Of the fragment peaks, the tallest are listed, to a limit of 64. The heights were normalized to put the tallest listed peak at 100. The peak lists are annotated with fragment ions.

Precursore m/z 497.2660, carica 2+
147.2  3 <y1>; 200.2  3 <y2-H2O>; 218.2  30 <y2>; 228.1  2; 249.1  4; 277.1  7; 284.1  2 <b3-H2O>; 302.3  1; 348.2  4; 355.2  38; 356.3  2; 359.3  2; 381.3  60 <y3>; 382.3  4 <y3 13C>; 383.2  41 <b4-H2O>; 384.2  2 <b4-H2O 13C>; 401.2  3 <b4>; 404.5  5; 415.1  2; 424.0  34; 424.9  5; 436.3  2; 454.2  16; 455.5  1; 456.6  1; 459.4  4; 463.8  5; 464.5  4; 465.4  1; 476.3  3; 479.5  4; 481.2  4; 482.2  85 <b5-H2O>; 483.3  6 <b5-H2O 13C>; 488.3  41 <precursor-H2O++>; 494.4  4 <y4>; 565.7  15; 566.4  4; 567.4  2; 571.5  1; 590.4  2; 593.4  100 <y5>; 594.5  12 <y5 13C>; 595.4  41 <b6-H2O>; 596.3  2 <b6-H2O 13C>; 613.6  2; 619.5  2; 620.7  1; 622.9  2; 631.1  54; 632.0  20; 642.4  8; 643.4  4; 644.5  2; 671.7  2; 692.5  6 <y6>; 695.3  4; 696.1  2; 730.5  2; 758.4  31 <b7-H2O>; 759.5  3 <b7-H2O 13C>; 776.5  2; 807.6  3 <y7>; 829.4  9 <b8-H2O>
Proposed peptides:
1) EGDVVLYAK - very high
Chemical formula: C45H72N10O15
Theoretical neutral mass: 992.5179 Da
Precursor mass error: -0.4 ppm
Share of listed intensity explained: 63%
Observed mass: 992.517 Da

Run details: Conditions of this sample: run type: fraction series; organism: Methanosaeta and Candidatus Velamenicoccus archaeovorus (enrichment culture); material: cells; medium: methanogenic medium with limonene as carbon source; fraction: gel slice 10. Proteolytic enzyme: trypsin. Fragmentation was carried out by CID, with LTQ Orbitrap Velos as the instrument. Expect fragment mass errors of up to 0.5 m/z.